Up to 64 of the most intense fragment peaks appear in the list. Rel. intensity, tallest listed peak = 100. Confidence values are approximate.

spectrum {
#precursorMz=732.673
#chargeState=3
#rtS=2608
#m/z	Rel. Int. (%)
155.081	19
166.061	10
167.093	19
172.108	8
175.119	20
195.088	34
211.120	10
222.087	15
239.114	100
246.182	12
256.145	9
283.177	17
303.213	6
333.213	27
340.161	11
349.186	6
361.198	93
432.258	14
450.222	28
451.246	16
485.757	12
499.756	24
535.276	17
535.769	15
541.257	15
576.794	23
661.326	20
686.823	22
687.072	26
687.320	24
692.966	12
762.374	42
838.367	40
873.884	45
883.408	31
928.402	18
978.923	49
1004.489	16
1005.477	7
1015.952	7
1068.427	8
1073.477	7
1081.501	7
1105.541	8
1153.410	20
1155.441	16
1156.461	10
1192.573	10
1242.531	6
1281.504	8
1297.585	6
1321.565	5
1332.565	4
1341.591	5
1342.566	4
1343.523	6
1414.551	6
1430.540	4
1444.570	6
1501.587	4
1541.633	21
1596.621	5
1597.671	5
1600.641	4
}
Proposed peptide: SESHSDLTFSTELTNDERK
ID confidence: probable
Calculated monoisotopic mass: 2194.9978 Da
Backbone bonds with an ion: 8 of 18
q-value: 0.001
Protein match: NF-kappa-B-repressing factor (Nkrf, Q8BY02)
Measured neutral mass: 2194.997 Da
Peaks accounted for: 303.213 (y2), 432.258 (y3), 661.326 (y5), 762.374 (y6), 873.884 (b16-H2O^2+), 1004.489 (y8), 1105.541 (y9), 1192.573 (y10), 1321.565 (b12)

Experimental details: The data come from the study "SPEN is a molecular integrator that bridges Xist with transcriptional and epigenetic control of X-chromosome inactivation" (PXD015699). Material from Mus musculus was analysed. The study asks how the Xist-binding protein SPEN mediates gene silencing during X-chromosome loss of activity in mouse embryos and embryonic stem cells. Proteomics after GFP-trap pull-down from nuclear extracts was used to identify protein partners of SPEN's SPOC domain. Recorded for this sample: material: nuclear extract; extract: GFP-trap immunoprecipitate. The digestion used trypsin. Which instrument and fragmentation? Q Exactive HF-X and HCD.